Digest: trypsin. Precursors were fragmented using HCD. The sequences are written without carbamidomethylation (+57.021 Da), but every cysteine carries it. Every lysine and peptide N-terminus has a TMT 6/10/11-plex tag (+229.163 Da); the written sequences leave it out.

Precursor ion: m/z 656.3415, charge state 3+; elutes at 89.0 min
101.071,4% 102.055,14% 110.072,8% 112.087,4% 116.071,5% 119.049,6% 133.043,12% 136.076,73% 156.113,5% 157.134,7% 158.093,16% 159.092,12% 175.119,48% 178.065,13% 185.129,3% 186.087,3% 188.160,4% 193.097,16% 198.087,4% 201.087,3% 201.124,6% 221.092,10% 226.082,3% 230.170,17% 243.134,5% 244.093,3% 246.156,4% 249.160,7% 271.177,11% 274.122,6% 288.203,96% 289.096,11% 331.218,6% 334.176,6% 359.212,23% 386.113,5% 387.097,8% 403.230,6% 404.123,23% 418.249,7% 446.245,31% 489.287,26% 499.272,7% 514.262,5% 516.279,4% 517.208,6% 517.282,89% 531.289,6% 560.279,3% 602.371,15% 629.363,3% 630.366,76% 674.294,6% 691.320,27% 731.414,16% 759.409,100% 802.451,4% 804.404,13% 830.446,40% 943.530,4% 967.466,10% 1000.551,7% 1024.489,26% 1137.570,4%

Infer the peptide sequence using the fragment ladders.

For the precursor at m/z 656.3415 in charge state 3+, the neutral mass is 1966.003 Da.

y ladder from the C-terminus, baseline water + proton = 19.018:
y1 175.119: +156.101 = R
y2 288.203: +113.084 = L/I
y3 403.230: +115.027 = D
y4 531.289: +128.059 = Q
y5 691.320: +160.031 = C(+57.02)
y6 804.404: +113.084 = L/I
y7 967.466: +163.062 = Y
y8 1024.489: +57.023 = G
y9 1137.570: +113.081 = L/I
Gap from the last y ion to MH+: 829.44 = a gap, not read here

b series, read from the N-terminus, beginning at a proton (1.007):
b1 359.212: +358.205 = E with the terminal +229.16
b2 446.245: +87.033 = S
b3 517.282: +71.037 = A
b4 630.366: +113.084 = L/I
b5 759.409: +129.043 = E
b6 830.446: +71.037 = A
b7 943.530: +113.084 = L/I
b8 1000.551: +57.021 = G

Record: peptide ESALEAIGYICQDIR, matched; mass 1966.003 Da, calculated. Caveat: nothing in these steps tells L from I.

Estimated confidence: 0.99
Interpreted peaks:
mz,ion
101.071,immonium Q
102.055,immonium E
112.087,immonium R-NH3
133.043,immonium C(cam)
136.076,immonium Y
157.134,int AL-CO
158.093,y1-NH3
175.119,y1
185.129,int AL
193.097,int GY-CO
201.087,int EA
221.092,int GY
230.170,whole tag
243.134,int LE
244.093,int QD
271.177,y2-NH3
274.122,int IC
288.203,y2
289.096,int CQ
331.218,a1
334.176,int IGY
359.212,b1
403.230,y3
404.123,int CQD
418.249,a2
446.245,b2
489.287,a3
499.272,b3-H2O
514.262,y4-NH3
517.208,int ICQD
517.282,b3
531.289,y4
560.279,y9-H2O 2+
602.371,a4
630.366,b4
674.294,y5-NH3
691.320,y5
731.414,a5
759.409,b5
802.451,a6
804.404,y6
830.446,b6
943.530,b7
967.466,y7
1000.551,b8
1024.489,y8
1137.570,y9